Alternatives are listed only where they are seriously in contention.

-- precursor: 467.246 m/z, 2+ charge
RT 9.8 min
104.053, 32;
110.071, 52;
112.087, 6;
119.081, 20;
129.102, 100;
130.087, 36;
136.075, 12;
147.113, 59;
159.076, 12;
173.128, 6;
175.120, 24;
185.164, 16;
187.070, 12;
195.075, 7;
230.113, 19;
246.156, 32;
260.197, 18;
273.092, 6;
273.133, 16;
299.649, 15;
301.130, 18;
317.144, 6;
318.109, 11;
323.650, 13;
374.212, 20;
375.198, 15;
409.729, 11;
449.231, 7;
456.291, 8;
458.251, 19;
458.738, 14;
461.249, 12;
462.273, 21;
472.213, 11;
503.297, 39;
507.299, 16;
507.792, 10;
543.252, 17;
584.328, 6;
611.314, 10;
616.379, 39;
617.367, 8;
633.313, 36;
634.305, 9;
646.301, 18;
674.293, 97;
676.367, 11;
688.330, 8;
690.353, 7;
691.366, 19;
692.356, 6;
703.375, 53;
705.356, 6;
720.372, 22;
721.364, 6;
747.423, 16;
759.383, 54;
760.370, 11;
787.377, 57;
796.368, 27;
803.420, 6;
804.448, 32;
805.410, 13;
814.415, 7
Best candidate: AERDAMLK [30%]; DAMLKEAR [30%]; another sequence or form [40%]
Different peptides fit this precursor.
Observed mass: 932.477 Da
Peak labels (first sequence): {"y1+": 147.113, "y2+": 260.197, "y4+": 462.273, "b4+": 472.213, "b5+": 543.252, "b6+": 674.293, "b7+": 787.377, "y1-H2O+": 129.102, "y1-NH3+": 130.087, "y3-NH3+": 374.212, "a6+": 646.301, "a7+": 759.383, "internal DAM": 318.109, "imm. M": 104.053, "imm. R-NH3": 112.087}

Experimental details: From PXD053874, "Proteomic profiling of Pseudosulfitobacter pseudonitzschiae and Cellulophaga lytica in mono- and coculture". The study's record names Cellulophaga lytica and Pseudosulfitobacter pseudonitzschiae. Experimental condition: material: cells from agar colonies; medium: RMAR agar (1.2% agar). For digestion, trypsin was used. Instrument used: Orbitrap Exploris 480. Fragmentation used: HCD.